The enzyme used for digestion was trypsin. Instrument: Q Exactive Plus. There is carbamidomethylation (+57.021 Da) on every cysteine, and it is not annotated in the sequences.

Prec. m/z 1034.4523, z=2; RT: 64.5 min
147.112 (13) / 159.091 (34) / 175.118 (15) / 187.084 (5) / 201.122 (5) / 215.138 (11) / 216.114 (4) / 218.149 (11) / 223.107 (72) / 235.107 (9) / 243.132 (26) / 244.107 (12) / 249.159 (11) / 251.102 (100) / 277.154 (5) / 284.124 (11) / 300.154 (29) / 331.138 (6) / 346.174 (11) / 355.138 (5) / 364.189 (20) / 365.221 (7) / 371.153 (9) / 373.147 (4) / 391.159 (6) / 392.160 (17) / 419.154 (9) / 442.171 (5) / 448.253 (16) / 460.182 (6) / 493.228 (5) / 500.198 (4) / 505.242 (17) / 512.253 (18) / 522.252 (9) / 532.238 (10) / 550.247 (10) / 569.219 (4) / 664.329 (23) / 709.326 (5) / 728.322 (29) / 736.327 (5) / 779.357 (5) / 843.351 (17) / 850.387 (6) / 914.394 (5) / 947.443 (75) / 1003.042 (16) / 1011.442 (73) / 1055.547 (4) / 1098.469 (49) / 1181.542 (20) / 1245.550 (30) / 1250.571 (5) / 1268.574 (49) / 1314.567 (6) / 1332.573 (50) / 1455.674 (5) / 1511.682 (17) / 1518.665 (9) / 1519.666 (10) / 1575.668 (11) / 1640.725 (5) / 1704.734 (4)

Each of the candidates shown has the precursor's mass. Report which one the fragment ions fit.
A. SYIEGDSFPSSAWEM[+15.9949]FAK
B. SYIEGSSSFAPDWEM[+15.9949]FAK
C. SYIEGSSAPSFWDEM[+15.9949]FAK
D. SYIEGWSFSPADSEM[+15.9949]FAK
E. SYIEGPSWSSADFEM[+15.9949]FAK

D

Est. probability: 99%
Peak identities: 147.112: y1 | 218.149: y2 | 365.221: y3 | 512.253: y4 | 728.322: y6 | 843.351: y7 | 914.394: y8 | 1011.442: y9 | 1098.469: y10 | 1245.550: y11 | 1332.573: y12 | 1518.665: y13 | 1575.668: y14 | 1704.734: y15 | 251.102: b2 | 364.189: b3 | 493.228: b4 | 550.247: b5 | 736.327: b6 | 201.122: y2-NH3 | 448.253: y4-CH4SO | 664.329: y6-CH4SO | 779.357: y7-CH4SO | 850.387: y8-CH4SO | 947.443: y9-CH4SO | 1181.542: y11-CH4SO | 1268.574: y12-CH4SO | 1314.567: y12-H2O | 1511.682: y14-CH4SO | 1640.725: y15-CH4SO | 346.174: b3-H2O | 532.238: b5-H2O | 223.107: a2 | 522.252: a5 | 215.138: internal IE-CO | 216.114: internal GW-CO | 235.107: internal SF | 243.132: internal IE | 244.107: internal GW | 249.159: internal YI-CO | 277.154: internal YI | 284.124: internal PAD | 300.154: internal IEG | 331.138: internal GWS | 355.138: internal EGW-H2O | 371.153: internal SPAD | 373.147: internal EGW | 460.182: internal EGWS | 500.198: internal PADSE | 159.091: Imm-W | 1519.666: y13 13C